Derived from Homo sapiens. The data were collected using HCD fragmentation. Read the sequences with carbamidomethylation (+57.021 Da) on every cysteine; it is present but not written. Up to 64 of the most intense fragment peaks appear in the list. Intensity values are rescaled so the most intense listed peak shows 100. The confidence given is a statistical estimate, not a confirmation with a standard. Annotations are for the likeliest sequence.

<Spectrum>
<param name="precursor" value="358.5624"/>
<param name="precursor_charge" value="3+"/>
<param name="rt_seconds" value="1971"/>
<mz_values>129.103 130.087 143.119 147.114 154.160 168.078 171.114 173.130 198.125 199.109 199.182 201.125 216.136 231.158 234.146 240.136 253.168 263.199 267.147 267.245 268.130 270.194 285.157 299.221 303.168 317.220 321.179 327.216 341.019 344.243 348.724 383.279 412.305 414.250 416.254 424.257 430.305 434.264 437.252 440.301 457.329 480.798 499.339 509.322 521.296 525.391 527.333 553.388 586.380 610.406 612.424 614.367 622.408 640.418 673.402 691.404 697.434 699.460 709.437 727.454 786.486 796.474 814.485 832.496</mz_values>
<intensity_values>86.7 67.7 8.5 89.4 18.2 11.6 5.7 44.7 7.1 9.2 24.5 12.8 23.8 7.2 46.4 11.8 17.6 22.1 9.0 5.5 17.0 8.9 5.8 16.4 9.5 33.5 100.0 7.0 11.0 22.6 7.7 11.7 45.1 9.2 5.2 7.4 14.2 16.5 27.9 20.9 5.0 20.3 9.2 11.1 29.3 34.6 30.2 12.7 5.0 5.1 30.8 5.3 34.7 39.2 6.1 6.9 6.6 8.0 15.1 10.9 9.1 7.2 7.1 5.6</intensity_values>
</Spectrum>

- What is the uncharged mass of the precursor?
  Multiplying (m/z − 1.00728) by 3 gives a neutral mass of 1072.665 Da.

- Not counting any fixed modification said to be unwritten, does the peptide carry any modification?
  No modification to report.

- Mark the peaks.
  129.10 [y1-18]; 130.09 [y1-17]; 143.12 [internal GI-28]; 147.11 [y1]; 171.11 [internal GI]; 173.13 [internal IS-28]; 199.18 [a2]; 201.13 [internal IS]; 216.14 [y2-18]; 234.15 [y2]; 270.19 [internal LR]; 303.17 [y3-18]; 321.18 [y3]; 327.22 [internal LRG]; 383.28 [b3]; 412.31 [a4]; 414.25 [internal RGIS]; 416.25 [y4-18]; 424.26 [y8^2+]; 434.26 [y4]; 440.30 [b4]; 480.80 [y9^2+]; 521.30 [y5]; 525.39 [a5]; 553.39 [b5]; 612.42 [a6]; 622.41 [b6-18]; 640.42 [b6]; 691.40 [y7]

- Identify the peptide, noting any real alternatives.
  LLRGISISSK
How sure: 99%
Lower-ranked matches: none close

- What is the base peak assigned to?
  At m/z 321.179 the ion is y3, which denotes the last 3 residues (SSK), charge 1+.

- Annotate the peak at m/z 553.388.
  The peak at m/z 553.388 is assigned to b5, which represents the first 5 residues (LLRGI), charge 1+.

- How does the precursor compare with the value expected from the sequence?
  The mass error is +4.6 ppm, as the calculated m/z is 358.5608.

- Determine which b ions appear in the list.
  b3, b4, b5 and b6.